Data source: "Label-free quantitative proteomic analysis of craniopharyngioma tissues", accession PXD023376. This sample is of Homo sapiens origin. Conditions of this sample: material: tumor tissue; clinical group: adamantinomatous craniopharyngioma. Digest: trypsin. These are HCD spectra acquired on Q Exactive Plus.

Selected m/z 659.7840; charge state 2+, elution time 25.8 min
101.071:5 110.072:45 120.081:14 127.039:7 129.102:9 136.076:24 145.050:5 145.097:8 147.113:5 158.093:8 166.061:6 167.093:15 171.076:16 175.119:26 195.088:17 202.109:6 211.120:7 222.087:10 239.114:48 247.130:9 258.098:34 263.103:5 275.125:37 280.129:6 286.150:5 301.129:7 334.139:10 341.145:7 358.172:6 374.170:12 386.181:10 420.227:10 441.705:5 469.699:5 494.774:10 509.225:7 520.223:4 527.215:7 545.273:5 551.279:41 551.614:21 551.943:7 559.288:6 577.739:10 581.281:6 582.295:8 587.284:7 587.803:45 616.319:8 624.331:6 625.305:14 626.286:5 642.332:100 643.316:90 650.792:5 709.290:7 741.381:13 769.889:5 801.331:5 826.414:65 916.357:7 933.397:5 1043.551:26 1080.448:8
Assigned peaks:
  280.13 y2 +NF
  709.29 y5 +HYE
  933.40 y7 +SH
  1080.45 y8 +F
  239.11 b2 +TH
  386.18 b3 +F
  374.17 b6++ +SHH
  520.22 b8++ +YE
  263.10 y2-NH3
  916.36 y7-NH3
  211.12 a2
  509.23 int(HFSH)
  110.07 imm. H
  120.08 imm. F
  136.08 imm. Y
Peptide: THFSHHYENF
ID confidence: 0.99
PTMs: none
Monoisotopic mass: 1317.5527 Da
Precursor error: +0.6 ppm
Share of listed intensity explained: 21%
Backbone bonds with an ion: 5 of 9
Source protein: Dual oxidase 1 (DUOX1, Q9NRD9)
Protein's organism: Homo sapiens
Order not shown by the fragments: T1-H2, S4-H5, Y7-E8, N9-F10